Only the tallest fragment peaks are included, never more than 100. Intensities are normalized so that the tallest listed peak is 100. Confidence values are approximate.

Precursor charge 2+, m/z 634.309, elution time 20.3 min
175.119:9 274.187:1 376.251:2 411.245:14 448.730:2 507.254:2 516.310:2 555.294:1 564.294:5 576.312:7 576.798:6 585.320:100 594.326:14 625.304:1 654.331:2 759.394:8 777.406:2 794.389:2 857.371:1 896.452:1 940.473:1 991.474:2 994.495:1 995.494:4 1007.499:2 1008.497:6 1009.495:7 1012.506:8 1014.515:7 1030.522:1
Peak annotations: y1+ +R 175.119; y2+ +V 274.187; y3+ +H 411.245; y5+ +QD 654.331; b1+ +[TMTpro]-A 376.251; b5+ 857.371; y7-H3PO4+ 794.389; b3-H3PO4+ 516.310; b5-H3PO4+ 759.394; b6-H3PO4+ 896.452; b6-H3PO4++ 448.730; p-H3PO4++ 585.320; p-H2O++ 625.304
Ranked matches:
1) [TMTpro]-AAS[Phospho]QDHVR (99%)
PTMs: a TMTpro tag on the N-terminus and phosphorylation on S3
Elemental formula: C43[13C]7H84N15[15N]2O19P
Explained intensity: 65%
Protein's organism: Homo sapiens
Neutral mass: 1266.603 Da

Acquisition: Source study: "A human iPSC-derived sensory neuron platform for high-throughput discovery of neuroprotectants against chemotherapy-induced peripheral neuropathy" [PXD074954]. The sample was prepared from Homo sapiens. Digestion protease: trypsin. How were the spectra acquired? On Orbitrap Ascend, using HCD.